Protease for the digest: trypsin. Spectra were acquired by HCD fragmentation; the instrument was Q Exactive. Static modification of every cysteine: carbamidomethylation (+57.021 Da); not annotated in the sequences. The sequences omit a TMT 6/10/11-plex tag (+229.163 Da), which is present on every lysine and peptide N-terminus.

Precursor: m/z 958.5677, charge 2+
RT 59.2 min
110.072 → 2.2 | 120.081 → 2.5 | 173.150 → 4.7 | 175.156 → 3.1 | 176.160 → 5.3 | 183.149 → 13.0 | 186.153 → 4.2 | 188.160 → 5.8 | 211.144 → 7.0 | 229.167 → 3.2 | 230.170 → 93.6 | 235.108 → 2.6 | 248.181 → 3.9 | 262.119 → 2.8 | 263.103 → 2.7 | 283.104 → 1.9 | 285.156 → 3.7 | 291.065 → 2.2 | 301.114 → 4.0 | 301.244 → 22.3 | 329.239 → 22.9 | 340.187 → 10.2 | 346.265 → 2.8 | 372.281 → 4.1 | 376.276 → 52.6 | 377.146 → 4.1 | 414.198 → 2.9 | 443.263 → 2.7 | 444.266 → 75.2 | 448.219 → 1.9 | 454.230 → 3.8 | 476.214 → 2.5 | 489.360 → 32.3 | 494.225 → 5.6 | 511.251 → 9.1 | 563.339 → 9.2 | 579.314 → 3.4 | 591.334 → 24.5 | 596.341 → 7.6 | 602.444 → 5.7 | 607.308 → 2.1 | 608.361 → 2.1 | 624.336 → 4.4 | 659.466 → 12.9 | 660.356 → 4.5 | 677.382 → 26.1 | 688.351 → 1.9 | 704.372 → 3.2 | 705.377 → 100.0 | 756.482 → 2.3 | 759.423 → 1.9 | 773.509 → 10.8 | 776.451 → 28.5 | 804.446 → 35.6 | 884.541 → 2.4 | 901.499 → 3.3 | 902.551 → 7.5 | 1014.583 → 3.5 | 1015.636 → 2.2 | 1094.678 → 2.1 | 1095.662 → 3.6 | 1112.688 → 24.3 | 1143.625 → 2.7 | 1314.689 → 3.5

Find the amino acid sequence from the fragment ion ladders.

A neutral mass of 1915.121 Da follows from the precursor at m/z 958.5677 with charge 2+.

y ladder, read from the C-terminal end, beginning with water plus a proton (19.018):
y1 376.276: +357.258 = K(+229.16)
y2 489.360: +113.084 = L/I
y3 602.444: +113.084 = L/I
y4 659.466: +57.022 = G
y5 773.509: +114.043 = N
y6 902.551: +129.042 = E
y7 1015.636: +113.085 = L/I
y8 1112.688: +97.052 = P
Step from the last y ion to MH+: 803.44 = a gap that this step does not resolve

b series from the N-terminal end, starting value H+ (1.007):
b1 329.239: +328.232 = V with the terminal +229.16
b2 444.266: +115.027 = D
b3 591.334: +147.068 = F
b4 705.377: +114.043 = N
b5 804.446: +99.069 = V
b6 901.499: +97.053 = P
b7 1014.583: +113.084 = L/I
b8 1143.625: +129.042 = E
b10 1314.689: +171.064 = possibly G + N (order not shown)
Spacing between the final b ion and MH+ minus water: 583.43 = a gap that this step does not resolve

The matched sequence, VDFNVPIENGIIK, has a theoretical mass of 1915.118 Da. Note that the steps do not separate L from I.

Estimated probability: 99%
Identified fragments:
imm(F): 120.081
int. PI-CO: 183.149
int. PI: 211.144
intact tag: 230.170
int. DF-CO: 235.108
int. FN: 262.119
int. DF: 263.103
int. ENG-H2O: 283.104
int. NGI: 285.156
int. ENG: 301.114
a1: 301.244
b1: 329.239
int. PIE: 340.187
y1: 376.276
int. DFN: 377.146
int. IENG: 414.198
y6-NH3²⁺: 443.263
b2: 444.266
int. PIEN: 454.230
int. DFNV: 476.214
y2: 489.360
int. PIENG: 511.251
a3: 563.339
b3: 591.334
y3: 602.444
int. PIENGI: 624.336
y4: 659.466
a4: 677.382
b4-NH3: 688.351
b4: 705.377
y5-NH3: 756.482
y5: 773.509
a5: 776.451
b5: 804.446
y6-H2O: 884.541
b6: 901.499
y6: 902.551
b7: 1014.583
y7: 1015.636
y8-H2O: 1094.678
y8-NH3: 1095.662
y8: 1112.688
b8: 1143.625
b10: 1314.689